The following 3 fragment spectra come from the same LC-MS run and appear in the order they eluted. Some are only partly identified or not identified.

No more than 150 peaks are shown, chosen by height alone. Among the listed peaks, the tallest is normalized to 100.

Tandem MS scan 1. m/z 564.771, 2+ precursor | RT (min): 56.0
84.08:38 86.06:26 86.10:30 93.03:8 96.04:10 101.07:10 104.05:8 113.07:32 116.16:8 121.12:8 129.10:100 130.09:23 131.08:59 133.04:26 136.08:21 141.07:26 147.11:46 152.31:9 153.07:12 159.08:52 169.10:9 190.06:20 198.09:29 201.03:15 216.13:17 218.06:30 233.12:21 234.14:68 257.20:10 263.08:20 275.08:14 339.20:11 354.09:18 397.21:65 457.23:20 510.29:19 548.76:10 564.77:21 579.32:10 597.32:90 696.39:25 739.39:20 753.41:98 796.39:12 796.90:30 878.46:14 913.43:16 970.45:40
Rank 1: GTGC[+57.0215]GVSLYSK
Chance of being right: 0.99
Alternatives: nothing close
Modified residues: carbamidomethylation on C4
Annotation:
  147.11 y1+
  234.14 y2+
  397.21 y3+
  510.29 y4+
  597.32 y5+
  696.39 y6+
  753.41 y7+
  913.43 y8+
  457.23 y8++
  159.08 b2+
  129.10 y1-H2O+
  130.09 y1-NH3+
  216.13 y2-H2O+
  579.32 y5-H2O+
  141.07 b2-H2O+
  198.09 b3-H2O+
  131.08 a2+
  564.77 prec++
  190.06 GC[+57.0215]-CO internal
  218.06 GC[+57.0215] internal
  275.08 GC[+57.0215]G internal
  84.08 Imm-K-NH3
  86.10 Imm-L/I
  133.04 Imm-C(cam)
  136.08 Imm-Y

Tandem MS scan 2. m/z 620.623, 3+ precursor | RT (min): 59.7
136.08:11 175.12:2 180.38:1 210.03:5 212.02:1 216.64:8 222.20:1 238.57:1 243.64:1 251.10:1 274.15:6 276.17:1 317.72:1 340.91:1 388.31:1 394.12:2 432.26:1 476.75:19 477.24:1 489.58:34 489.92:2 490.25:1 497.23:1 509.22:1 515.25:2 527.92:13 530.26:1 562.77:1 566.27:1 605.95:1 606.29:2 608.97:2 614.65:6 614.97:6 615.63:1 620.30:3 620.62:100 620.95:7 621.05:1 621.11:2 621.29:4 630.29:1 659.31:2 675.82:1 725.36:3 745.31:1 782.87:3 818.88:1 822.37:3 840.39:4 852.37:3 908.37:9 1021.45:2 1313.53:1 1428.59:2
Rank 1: YDDVRSGDIYEDRTR
Chance of being right: 0.99
Alternatives: nothing close
Modified residues: none
Annotation:
  175.12 y1+
  276.17 y2+
  432.26 y3+
  216.64 y3++
  274.15 y4++
  476.75 y7++
  562.77 y9++
  606.29 y10++
  489.58 y12+++
  527.92 y13+++
  566.27 y14+++
  394.12 b3+
  908.37 b8+
  1021.45 b9+
  1428.59 b12+
  530.26 y4-NH3+
  659.31 y5-NH3+
  822.37 y6-NH3+
  675.82 y11-NH3++
  725.36 y12-NH3++
  782.87 y13-NH3++
  840.39 y14-NH3++
  251.10 a2+
  620.62 prec+++
  136.08 Imm-Y
  489.92 y12+++ 13C
  490.25 y12+++ 13C2
  620.95 prec+++ 13C
  621.29 prec+++ 13C2

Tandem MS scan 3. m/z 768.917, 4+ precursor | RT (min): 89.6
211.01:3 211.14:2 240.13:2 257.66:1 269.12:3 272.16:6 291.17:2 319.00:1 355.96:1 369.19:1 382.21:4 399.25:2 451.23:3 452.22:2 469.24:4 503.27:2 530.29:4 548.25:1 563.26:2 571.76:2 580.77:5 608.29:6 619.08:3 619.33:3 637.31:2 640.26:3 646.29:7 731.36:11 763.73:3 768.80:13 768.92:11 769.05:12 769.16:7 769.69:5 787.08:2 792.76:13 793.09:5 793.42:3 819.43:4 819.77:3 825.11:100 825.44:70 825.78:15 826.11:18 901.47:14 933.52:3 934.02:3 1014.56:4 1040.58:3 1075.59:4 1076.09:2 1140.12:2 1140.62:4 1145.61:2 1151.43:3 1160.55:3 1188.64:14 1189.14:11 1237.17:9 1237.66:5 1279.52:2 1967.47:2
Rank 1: SIAAGSLPPEANVAAVRPVPGKHYSKWNR
Chance of being right: 0.60
Alternatives: nothing close
Annotation:
  933.52 y16++
  1075.59 y19++
  1140.12 y20++
  1188.64 y21++
  792.76 y21+++
  1237.17 y22++
  825.11 y22+++
  272.16 b3+
  382.21 b5-H2O+
  469.24 b6-H2O+
  768.92 prec++++
  211.14 LP internal
  793.09 y21+++ 13C
  793.42 y21+++ 13C2
  825.44 y22+++ 13C
  825.78 y22+++ 13C2
  826.11 y22+++ 13C3
  934.02 y16++ 13C
  1076.09 y19++ 13C
  1140.62 y20++ 13C
  1189.14 y21++ 13C
  1237.66 y22++ 13C
Probably co-isolated: EKQRETMQEMLGINSPAASGK, 3+, precursor 769.05. Ions: y3+ 291.17, y6+ 530.29, y10+ 901.47, y11+ 1014.56

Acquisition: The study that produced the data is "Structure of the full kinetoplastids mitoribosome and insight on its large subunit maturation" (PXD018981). The study covers Leishmania tarentolae and Trypanosoma cruzi cruzi. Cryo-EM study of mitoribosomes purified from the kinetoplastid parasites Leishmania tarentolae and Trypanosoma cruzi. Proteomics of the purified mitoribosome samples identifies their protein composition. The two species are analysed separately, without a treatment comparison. Proteins precipitated in cold ammonium acetate/methanol, digested with trypsin, analysed by nanoLC-MS/MS on a Q Exactive Plus with EASY-nanoLC 1000, label-free. Digestion protease: trypsin.